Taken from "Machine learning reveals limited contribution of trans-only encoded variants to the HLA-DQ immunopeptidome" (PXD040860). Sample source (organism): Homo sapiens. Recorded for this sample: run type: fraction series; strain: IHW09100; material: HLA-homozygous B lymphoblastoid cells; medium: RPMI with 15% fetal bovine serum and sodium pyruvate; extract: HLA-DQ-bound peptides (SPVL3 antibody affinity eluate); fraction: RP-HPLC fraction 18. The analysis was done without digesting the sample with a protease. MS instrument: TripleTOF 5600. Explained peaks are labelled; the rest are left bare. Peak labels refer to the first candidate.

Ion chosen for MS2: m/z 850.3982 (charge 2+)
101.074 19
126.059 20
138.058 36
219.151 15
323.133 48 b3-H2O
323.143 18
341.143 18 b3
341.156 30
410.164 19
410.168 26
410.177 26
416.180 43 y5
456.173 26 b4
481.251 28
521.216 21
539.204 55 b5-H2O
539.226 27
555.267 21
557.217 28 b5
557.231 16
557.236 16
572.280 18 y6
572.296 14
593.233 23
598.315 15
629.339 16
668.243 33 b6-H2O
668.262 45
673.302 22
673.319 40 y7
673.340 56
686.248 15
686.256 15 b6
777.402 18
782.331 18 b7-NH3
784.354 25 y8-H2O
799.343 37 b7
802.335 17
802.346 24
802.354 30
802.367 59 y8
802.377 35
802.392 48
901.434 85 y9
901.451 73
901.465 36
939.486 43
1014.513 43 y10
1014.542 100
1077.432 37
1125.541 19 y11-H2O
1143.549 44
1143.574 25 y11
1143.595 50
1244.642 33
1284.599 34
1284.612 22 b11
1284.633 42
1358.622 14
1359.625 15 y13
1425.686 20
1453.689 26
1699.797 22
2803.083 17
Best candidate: [-17.0265]-QTQDTELVETRPAGDG
Chance of being right: 0.99
Alternative assignments: n/a
Formula: C69H110N20O30
Mass error: +7.2 ppm
Intensity explained: 34%
Cleavages seen: 9 of 15
Precursor neutral mass: 1698.782 Da
Order not shown by the fragments: Q1-Q3, P12-G16